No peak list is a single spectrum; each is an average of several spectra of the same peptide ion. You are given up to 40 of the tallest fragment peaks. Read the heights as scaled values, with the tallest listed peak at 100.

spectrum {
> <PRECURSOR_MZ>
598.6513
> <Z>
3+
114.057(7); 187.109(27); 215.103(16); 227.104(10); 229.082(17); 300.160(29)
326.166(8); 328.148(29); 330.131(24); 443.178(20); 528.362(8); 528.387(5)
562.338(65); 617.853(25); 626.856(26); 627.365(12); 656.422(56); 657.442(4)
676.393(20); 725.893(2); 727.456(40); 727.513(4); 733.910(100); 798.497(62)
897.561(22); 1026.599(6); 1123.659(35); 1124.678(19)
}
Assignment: (+42.01)-ADVDVEPEVAAGAPKKR
Probability correct: 99%
Elemental formula: C77H128N22O27; Theoretical neutral mass: 1792.9319 Da; Intensity explained: 98%; Backbone bonds with an ion: 12 of 16; Order taken from the database: G12-A13, P14-R17
Labelled peaks: 114.06: b1; 187.11: int(DV-CO); 215.10: int(DV); 227.10: int(EP); 229.08: b2; 300.16: a3; 326.17: int(VEP); 328.15: b3; 330.13: int(DVD); 443.18: b4; 528.36: y4; 562.34: y11²⁺; 617.85: y12-H2O²⁺; 626.86: y12²⁺; 627.37: y12²⁺ 13C; 656.42: y6; 676.39: y13²⁺; 727.46: y7; 733.91: y14²⁺; 798.50: y8; 897.56: y9; 1026.60: y10; 1123.66: y11; 1124.68: y11 13C

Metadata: The sample was prepared from Zea mays. Fragment ions were generated by CID.